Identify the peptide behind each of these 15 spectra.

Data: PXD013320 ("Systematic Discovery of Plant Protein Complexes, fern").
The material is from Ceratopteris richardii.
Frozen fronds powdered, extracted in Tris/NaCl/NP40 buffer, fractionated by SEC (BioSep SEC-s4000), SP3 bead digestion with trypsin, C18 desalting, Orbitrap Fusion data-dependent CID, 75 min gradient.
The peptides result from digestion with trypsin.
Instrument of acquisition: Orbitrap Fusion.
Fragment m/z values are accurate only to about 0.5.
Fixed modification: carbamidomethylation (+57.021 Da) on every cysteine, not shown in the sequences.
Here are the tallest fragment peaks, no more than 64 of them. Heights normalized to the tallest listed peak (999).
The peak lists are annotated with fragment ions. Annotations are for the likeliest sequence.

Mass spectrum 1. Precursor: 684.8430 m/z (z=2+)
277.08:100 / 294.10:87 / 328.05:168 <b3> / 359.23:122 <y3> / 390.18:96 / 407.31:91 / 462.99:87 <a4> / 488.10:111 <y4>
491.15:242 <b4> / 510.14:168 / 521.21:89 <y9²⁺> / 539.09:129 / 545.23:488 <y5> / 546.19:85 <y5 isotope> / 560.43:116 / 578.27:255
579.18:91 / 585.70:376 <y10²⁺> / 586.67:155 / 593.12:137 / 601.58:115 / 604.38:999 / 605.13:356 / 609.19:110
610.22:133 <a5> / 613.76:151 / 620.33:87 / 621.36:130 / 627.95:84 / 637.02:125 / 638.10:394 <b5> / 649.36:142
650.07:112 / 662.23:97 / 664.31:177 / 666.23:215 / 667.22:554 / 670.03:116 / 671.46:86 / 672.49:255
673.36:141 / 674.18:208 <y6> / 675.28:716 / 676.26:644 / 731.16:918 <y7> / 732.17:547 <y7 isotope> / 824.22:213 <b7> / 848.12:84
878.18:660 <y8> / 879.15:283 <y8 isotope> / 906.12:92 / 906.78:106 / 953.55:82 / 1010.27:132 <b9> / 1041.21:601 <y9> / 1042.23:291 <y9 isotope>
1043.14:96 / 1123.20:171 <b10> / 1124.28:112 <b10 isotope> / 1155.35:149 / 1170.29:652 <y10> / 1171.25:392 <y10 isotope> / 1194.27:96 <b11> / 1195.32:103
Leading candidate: VVEYFGEGELAR - 99%
Mods: none
Chemical formula: C62H93N15O20
Cleavages seen: 10 of 11
Protein: Amine oxidase domain-containing protein (KP509_18G017400, A0A8T2SR44)

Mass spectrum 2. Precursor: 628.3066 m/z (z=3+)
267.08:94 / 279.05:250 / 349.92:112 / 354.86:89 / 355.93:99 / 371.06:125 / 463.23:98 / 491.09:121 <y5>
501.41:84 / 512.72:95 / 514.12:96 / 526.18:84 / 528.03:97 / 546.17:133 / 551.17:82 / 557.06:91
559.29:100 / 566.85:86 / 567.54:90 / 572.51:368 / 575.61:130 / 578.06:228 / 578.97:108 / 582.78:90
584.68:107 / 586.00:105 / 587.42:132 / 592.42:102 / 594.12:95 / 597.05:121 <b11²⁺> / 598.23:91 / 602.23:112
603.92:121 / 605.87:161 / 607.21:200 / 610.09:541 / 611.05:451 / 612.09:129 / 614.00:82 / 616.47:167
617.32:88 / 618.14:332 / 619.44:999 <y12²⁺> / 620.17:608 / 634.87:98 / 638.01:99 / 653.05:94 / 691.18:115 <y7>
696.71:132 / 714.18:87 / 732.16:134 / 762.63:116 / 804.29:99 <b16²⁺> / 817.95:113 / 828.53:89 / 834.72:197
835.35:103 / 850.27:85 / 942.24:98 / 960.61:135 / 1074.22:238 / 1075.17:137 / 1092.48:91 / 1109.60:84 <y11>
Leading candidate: DVNSTQEFLSALSSAGEK - 90%
Mods: none
Chemical formula: C79H127N21O32
Cleavages seen: 5 of 17
Protein: Thioredoxin domain-containing protein (KP509_14G084200, A0A8T2TEW9)

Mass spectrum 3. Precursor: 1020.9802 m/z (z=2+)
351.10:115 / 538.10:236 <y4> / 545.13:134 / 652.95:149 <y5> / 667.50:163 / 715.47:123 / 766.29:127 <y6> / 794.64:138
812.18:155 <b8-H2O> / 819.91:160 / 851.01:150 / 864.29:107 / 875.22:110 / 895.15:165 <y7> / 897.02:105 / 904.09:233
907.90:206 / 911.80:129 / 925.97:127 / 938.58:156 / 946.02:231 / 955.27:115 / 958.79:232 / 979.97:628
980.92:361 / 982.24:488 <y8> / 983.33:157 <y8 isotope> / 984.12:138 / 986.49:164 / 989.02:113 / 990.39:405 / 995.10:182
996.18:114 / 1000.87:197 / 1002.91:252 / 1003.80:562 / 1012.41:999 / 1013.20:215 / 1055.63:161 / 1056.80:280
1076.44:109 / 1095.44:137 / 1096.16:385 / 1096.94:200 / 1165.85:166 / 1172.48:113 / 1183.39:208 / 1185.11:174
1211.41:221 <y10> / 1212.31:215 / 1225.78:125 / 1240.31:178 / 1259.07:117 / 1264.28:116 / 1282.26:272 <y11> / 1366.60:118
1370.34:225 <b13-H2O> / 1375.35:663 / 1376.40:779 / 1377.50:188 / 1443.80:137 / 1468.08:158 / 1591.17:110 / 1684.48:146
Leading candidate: QPGLEM(ox)SATQSELDLSYR - 90%
Mods: oxidation on M6
Chemical formula: C85H137N23O33S
Cleavages seen: 7 of 17
Protein: Glucose-6-phosphate 1-dehydrogenase (KP509_22G049900, A0A8T2S4Z9)

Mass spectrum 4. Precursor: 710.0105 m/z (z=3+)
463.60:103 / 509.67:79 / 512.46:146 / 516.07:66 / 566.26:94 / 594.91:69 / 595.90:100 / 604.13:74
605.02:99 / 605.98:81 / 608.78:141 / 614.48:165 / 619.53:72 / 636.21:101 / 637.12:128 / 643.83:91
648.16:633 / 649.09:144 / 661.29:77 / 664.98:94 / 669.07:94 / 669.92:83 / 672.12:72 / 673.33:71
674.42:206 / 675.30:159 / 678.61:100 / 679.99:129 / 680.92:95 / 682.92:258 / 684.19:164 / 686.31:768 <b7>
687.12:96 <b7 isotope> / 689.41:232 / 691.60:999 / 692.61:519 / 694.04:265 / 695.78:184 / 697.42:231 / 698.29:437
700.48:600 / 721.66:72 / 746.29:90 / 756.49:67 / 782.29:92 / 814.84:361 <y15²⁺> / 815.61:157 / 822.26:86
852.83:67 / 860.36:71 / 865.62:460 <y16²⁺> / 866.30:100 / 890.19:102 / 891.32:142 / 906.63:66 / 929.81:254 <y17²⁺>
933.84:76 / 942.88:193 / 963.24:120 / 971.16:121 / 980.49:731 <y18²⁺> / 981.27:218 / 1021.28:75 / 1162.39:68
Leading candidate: APTETGELSAEVEADNPNRK - 90%
Mods: none
Chemical formula: C87H142N26O36
Cleavages seen: 5 of 19
Protein: Uncharacterized protein (KP509_34G055000, A0A8T2QK62)

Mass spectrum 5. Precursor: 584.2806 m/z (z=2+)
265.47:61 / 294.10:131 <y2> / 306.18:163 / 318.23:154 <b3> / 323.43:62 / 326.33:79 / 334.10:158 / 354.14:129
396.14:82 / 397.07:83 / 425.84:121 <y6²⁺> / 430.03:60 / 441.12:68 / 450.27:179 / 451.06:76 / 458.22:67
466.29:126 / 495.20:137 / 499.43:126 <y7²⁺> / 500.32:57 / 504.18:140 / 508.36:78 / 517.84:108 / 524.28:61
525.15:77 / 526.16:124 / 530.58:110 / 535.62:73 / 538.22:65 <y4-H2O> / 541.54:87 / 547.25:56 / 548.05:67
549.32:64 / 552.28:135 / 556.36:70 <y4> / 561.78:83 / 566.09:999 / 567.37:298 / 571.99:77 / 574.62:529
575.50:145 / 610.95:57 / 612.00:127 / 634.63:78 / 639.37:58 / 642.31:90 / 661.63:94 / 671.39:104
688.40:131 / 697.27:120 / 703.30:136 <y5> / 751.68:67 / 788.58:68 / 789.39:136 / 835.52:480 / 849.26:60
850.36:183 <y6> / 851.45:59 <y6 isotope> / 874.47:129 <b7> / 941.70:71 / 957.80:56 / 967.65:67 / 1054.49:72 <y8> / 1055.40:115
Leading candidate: IGFFFM(ox)DFK - 90%
Mods: oxidation on M6
Chemical formula: C59H78N10O13S
Cleavages seen: 6 of 8
Protein: 26S proteasome regulatory subunit RPN7 (KP509_15G063400, A0A8T2T925)

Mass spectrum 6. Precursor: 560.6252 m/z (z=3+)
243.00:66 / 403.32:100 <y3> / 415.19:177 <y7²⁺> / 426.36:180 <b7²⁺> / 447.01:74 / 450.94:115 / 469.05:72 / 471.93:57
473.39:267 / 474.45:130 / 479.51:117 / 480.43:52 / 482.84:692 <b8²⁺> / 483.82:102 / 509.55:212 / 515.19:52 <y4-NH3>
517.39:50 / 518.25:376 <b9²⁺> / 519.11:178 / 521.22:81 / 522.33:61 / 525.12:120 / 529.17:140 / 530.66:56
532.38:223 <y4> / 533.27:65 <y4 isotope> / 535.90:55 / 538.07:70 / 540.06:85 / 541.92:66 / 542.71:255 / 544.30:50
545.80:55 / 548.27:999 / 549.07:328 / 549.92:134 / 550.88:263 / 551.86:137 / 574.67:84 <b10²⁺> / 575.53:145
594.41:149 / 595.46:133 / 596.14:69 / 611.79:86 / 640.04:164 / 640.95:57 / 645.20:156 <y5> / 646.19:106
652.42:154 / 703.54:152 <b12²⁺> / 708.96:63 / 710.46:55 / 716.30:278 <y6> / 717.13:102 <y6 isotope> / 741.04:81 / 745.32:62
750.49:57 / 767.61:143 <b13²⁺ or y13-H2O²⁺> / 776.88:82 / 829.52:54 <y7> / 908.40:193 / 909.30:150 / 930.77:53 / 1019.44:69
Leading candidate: KPEHEETLALEQQK - 99%
Mods: none
Chemical formula: C72H118N20O26
Cleavages seen: 6 of 13
Protein: Uncharacterized protein (KP509_34G055000, A0A8T2QK62)

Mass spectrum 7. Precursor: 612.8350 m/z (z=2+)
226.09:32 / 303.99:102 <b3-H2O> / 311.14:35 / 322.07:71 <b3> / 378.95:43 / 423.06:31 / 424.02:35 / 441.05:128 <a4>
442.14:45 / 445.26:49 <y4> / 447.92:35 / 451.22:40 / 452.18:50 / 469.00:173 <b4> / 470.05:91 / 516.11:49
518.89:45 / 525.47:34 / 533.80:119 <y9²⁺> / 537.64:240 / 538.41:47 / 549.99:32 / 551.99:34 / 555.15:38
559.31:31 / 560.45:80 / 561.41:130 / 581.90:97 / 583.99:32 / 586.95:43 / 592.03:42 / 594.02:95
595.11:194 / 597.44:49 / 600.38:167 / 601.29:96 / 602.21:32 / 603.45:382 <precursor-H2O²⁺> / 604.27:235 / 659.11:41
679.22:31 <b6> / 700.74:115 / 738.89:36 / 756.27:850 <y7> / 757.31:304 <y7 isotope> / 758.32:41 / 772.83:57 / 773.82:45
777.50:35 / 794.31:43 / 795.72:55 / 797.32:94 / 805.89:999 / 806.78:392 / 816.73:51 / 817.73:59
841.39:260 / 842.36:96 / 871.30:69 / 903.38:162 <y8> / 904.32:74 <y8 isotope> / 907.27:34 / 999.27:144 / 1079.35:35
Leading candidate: GTYFPITAVQK - 99%
Mods: none
Chemical formula: C58H89N13O16
Cleavages seen: 5 of 10
Protein: Uncharacterized protein (KP509_18G038300, A0A8T2STD8)

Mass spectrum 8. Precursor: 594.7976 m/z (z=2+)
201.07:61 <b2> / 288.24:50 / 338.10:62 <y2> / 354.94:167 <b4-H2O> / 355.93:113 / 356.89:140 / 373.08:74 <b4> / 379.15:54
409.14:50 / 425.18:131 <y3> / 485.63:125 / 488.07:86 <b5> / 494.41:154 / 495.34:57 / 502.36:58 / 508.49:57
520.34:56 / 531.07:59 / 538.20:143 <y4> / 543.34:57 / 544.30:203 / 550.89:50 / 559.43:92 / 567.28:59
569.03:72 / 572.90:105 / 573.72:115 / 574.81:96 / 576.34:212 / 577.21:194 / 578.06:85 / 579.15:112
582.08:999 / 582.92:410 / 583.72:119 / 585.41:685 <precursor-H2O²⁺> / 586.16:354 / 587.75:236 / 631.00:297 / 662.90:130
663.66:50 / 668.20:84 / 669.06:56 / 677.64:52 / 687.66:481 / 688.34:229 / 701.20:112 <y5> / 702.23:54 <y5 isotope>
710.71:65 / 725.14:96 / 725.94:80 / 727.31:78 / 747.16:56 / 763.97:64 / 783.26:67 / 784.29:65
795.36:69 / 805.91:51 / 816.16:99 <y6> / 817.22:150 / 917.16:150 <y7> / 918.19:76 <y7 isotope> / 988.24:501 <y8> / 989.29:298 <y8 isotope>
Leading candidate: SIATDYLSYR - 99%
Mods: none
Chemical formula: C53H81N13O18
Cleavages seen: 7 of 9
Protein: Cytochrome P450 (KP509_26G020300, A0A8T2RK63)

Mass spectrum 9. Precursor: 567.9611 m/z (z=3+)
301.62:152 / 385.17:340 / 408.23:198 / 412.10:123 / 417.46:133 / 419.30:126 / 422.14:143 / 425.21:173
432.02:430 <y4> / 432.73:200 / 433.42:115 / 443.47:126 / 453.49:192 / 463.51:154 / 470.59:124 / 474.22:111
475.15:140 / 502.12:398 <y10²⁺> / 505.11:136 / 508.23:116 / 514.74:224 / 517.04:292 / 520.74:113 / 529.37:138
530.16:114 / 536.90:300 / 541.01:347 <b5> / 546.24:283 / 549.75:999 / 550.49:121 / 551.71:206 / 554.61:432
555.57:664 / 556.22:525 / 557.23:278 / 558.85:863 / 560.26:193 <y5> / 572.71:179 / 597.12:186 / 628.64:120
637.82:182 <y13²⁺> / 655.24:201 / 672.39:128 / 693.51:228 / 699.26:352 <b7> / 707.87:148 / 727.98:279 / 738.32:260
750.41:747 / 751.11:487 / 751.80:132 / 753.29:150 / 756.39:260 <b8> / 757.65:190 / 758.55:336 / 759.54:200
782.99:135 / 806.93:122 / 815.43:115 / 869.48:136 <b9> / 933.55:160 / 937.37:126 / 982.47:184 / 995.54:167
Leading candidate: ALNEIASGLGTDQDLGK - 99%
Mods: none
Chemical formula: C71H120N20O28
Cleavages seen: 7 of 16

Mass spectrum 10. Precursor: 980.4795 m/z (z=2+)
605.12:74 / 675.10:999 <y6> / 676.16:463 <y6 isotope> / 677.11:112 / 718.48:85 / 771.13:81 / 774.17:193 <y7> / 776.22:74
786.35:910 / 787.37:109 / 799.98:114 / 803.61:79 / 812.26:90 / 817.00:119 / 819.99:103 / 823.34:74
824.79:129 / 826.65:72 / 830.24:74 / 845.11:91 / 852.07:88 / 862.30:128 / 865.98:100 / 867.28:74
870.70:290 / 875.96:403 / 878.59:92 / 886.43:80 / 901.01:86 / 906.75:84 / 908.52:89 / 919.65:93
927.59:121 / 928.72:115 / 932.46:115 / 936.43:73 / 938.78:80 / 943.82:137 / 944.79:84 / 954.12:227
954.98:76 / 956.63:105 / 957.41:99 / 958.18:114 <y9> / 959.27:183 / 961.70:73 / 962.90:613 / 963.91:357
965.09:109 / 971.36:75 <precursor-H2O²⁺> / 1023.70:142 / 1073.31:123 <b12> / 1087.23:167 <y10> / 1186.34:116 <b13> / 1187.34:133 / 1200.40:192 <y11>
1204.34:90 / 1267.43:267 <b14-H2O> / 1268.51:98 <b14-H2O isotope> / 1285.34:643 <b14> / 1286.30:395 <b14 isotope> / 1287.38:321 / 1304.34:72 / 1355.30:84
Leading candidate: GDIDSGGSALEALVPQESSK - 90%
Mods: none
Chemical formula: C81H134N22O34
Cleavages seen: 6 of 19
Protein: HECT-type E3 ubiquitin transferase (KP509_29G011900, A0A8T2R5R0)

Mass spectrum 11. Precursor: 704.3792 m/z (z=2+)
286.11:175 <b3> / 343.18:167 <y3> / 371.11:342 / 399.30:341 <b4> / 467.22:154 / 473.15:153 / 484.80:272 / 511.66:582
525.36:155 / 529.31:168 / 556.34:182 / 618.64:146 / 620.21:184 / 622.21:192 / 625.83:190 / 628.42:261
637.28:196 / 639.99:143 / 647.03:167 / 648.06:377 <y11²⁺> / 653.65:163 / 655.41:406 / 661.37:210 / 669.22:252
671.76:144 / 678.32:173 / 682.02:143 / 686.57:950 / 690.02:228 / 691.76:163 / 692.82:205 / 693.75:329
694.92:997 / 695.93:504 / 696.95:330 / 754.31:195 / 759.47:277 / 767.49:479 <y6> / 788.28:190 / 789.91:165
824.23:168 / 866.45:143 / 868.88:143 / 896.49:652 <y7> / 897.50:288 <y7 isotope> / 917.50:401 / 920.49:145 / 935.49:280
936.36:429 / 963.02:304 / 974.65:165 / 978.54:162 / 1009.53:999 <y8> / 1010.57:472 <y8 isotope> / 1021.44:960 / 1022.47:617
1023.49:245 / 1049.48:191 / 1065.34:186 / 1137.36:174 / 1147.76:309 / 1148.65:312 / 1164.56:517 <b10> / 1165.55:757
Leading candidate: IGDILEFNYVPK - 99%
Mods: none
Chemical formula: C67H102N14O19
Cleavages seen: 7 of 11
Protein: Phytocyanin domain-containing protein (KP509_32G073300, A0A8T2QV48)

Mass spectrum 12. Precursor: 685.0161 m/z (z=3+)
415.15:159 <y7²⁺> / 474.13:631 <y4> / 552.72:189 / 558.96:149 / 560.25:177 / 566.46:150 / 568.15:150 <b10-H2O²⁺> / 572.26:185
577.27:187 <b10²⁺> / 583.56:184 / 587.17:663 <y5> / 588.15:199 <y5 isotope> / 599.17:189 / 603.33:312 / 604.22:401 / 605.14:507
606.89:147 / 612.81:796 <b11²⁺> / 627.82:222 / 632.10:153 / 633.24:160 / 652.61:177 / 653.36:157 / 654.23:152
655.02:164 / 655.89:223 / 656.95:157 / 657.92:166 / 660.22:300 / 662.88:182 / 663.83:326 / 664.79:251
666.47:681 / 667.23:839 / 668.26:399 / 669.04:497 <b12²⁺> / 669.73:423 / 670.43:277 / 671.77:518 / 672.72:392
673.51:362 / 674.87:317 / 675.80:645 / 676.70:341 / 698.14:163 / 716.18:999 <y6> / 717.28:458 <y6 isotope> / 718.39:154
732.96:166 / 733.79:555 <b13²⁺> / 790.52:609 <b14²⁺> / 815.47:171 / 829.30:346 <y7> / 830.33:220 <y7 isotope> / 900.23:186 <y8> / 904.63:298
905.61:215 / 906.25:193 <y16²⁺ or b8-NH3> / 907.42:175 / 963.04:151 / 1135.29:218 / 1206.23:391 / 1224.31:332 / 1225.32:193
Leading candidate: ELIDISHDTEAIEIPTEK - 90%
Mods: none
Chemical formula: C89H145N21O34
Cleavages seen: 5 of 17
Protein: Uncharacterized protein (KP509_34G055000, A0A8T2QK62)

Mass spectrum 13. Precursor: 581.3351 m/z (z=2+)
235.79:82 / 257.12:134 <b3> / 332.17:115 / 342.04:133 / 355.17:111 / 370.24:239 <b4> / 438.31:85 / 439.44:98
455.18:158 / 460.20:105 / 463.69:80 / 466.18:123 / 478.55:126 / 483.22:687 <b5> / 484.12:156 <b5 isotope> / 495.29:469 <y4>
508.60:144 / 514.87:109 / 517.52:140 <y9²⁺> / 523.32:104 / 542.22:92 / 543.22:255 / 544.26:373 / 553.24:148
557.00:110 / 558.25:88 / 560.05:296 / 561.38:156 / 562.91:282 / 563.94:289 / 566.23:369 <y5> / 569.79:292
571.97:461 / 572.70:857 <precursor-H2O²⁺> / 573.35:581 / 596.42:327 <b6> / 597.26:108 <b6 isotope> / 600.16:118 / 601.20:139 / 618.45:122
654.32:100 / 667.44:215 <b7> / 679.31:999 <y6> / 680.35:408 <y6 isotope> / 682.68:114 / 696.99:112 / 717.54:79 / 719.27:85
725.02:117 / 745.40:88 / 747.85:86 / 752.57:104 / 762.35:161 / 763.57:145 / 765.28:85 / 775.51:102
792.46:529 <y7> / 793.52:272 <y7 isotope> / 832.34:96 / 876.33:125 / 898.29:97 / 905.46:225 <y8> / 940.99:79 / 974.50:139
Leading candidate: AGQLIIANSFK - 99%
Mods: none
Chemical formula: C53H88N14O15
Cleavages seen: 6 of 10

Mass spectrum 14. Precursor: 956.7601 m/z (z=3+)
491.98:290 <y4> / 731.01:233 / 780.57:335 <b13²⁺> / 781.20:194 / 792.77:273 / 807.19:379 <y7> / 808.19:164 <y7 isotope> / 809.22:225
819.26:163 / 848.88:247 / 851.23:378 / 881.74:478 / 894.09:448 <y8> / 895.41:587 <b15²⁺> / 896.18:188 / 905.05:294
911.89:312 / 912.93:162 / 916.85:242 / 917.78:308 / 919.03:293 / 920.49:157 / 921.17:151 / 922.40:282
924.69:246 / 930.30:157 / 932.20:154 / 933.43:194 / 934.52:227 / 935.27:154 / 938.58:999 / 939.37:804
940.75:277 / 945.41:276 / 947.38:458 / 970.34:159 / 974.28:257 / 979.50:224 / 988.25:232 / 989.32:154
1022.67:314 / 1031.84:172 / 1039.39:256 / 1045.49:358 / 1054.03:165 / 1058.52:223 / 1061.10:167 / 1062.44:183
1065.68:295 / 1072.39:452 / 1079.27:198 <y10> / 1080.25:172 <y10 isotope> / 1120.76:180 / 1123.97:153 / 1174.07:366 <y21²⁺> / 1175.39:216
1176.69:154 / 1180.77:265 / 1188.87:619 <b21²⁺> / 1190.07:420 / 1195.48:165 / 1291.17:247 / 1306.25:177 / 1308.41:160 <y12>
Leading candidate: KTEYEEPLALEQENDNASSDISDDR - 90%
Mods: none
Chemical formula: C117H182N32O52
Cleavages seen: 6 of 24
Protein: Uncharacterized protein (KP509_34G055000, A0A8T2QK62)

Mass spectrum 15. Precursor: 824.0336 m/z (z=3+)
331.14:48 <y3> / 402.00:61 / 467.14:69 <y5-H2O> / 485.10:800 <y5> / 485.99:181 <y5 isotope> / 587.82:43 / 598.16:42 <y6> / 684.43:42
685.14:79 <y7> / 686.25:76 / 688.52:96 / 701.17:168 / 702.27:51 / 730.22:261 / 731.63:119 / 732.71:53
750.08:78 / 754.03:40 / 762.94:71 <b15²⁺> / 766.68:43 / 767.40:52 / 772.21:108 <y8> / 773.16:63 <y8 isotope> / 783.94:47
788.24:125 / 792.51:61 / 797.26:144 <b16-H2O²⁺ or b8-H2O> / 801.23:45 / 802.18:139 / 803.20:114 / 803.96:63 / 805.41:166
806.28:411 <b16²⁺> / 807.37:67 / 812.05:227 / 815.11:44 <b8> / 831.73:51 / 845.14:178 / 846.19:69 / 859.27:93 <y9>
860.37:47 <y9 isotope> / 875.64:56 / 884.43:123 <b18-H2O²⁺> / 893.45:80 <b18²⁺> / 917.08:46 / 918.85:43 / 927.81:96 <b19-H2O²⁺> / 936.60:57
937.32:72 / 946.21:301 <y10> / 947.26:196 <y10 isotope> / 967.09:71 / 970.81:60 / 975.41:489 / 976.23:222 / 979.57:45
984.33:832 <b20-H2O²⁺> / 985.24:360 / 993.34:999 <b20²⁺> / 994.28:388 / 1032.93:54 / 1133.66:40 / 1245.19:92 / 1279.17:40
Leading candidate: GETSSESHTESFSGTSSSSIPGPSK - 90%
Mods: none
Chemical formula: C100H156N28O45
Cleavages seen: 8 of 24
Protein: Uncharacterized protein (KP509_23G011500, A0A8T2RZT5)